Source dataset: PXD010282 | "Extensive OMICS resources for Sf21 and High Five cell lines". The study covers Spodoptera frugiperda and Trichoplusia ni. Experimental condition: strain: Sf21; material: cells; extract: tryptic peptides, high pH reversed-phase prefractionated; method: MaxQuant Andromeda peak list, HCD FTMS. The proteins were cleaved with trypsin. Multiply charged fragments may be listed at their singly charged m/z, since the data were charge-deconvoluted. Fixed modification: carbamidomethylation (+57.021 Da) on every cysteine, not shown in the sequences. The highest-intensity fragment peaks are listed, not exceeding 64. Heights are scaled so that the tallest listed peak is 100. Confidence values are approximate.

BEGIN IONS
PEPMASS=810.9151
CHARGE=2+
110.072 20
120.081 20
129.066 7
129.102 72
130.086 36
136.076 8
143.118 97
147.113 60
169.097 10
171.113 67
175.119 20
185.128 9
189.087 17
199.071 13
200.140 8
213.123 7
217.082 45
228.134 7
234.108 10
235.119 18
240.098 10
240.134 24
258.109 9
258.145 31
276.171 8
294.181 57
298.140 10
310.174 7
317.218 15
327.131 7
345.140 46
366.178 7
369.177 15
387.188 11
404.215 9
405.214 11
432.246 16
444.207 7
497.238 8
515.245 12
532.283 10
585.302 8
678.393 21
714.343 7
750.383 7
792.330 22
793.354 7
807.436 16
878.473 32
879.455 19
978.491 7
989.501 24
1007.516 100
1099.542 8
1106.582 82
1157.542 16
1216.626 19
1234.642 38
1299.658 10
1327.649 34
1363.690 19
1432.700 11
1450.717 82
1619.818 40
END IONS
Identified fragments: [(147.113, "y1 +K"), (294.181, "y2 +F"), (678.393, "y5 +RVE"), (807.436, "y6 +E"), (878.473, "y7 +A"), (1007.516, "y8 +E"), (1106.582, "y9 +V"), (1234.642, "y10 +Q"), (1363.690, "y11 +E"), (1450.717, "y12 +S"), (171.113, "b2 +AV"), (258.145, "b3 +S"), (387.188, "b4 +E"), (515.245, "b5 +Q"), (1099.542, "b10"), (1327.649, "b12 +VE"), (129.102, "y1-H2O"), (130.086, "y1-NH3"), (276.171, "y2-H2O"), (405.214, "y3-H2O"), (989.501, "y8-H2O"), (1216.626, "y10-H2O"), (1432.700, "y12-H2O"), (240.134, "b3-H2O"), (369.177, "b4-H2O"), (497.238, "b5-H2O"), (143.118, "a2"), (1299.658, "a12"), (189.087, "int(SE-CO)"), (199.071, "int(SE-H2O)"), (200.140, "int(QV-CO)"), (217.082, "int(SE)"), (228.134, "int(QV)"), (240.098, "int(EQ-H2O)"), (258.109, "int(EQ)"), (327.131, "int(SEQ-H2O)"), (345.140, "int(SEQ)"), (444.207, "int(VSEQ)"), (120.081, "F immonium")]
Proposed peptides:
- AVSEQVEAERVEFK: 99%
Modified residues: none
Chemical formula: C70H113N19O25
Calculated monoisotopic mass: 1619.8155 Da
Backbone bonds with an ion: 11 of 13
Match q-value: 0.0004
Neutral mass: 1619.816 Da